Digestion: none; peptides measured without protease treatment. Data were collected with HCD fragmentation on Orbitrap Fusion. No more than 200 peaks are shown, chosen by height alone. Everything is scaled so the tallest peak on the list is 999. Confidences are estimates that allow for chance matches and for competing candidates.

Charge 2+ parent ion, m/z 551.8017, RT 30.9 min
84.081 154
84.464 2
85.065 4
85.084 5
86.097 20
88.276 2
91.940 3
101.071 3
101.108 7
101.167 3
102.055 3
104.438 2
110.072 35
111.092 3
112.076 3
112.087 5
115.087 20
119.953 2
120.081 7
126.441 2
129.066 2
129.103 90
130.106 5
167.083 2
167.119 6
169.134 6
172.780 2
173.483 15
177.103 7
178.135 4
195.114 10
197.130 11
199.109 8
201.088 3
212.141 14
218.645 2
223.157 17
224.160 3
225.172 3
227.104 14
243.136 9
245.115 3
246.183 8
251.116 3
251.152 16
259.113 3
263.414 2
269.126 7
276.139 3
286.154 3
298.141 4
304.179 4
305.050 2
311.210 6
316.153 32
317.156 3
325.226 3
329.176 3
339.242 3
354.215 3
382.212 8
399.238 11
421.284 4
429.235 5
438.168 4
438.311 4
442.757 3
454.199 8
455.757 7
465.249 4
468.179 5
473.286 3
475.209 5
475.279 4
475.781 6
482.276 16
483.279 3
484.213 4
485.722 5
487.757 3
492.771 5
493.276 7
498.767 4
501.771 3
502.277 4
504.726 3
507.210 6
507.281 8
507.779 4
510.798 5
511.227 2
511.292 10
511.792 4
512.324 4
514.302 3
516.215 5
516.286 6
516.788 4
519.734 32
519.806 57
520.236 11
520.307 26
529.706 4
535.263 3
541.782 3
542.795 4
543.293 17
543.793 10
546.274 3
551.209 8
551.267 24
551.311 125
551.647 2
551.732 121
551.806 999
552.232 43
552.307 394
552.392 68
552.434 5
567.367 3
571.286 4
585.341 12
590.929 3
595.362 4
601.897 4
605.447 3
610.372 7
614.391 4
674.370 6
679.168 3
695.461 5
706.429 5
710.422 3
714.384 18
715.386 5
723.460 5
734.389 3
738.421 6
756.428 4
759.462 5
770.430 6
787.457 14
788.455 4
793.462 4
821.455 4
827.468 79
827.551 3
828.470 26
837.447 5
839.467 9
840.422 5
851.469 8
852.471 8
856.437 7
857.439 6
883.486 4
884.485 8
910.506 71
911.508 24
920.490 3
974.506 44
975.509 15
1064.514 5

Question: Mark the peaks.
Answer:
316.153  y3 +PEA
429.235  y4 +I
585.341  y5 +R
714.384  y6 +E
827.468  y7 +L
974.506  y8 +M[Oxidation]
487.757  y8^2+
276.139  b2 +KM[Oxidation]
674.370  b5 +LER
787.457  b6 +I
442.757  b7^2+ +P
507.281  b8^2+ +E
201.088  y2-18
298.141  y3-18
910.506  y8-64
455.757  y8-64^2+
212.141  b2-64
259.113  b2-17
325.226  b3-64
610.372  b5-64
329.176  b5-17^2+
723.460  b6-64
770.430  b6-17
498.767  b8-17^2+
101.108  a1
759.462  a6
519.806  prec-64^2+
542.795  prec-18^2+
543.293  prec-17^2+
551.806  prec^2+
399.238  int. LER
512.324  int. LERI
546.274  int. M[Oxidation]LER
84.081  K-17 immonium
86.097  L/I immonium
102.055  E immonium
112.087  R-17 immonium
85.084  K-17 immonium M+1
317.156  y3 M+1
507.779  b8^2+ M+1
520.307  prec-64^2+ M+1
543.793  prec-17^2+ M+1
552.307  prec^2+ M+1
715.386  y6 M+1
788.455  b6 M+1
828.470  y7 M+1
911.508  y8-64 M+1
975.509  y8 M+1

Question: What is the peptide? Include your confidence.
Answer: KM[Oxidation]LERIPEA (99%)

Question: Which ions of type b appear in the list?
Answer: b2, b5, b6, b7 and b8.

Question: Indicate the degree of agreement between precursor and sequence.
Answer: The error is +3.3 ppm, given a calculated m/z of 551.7999.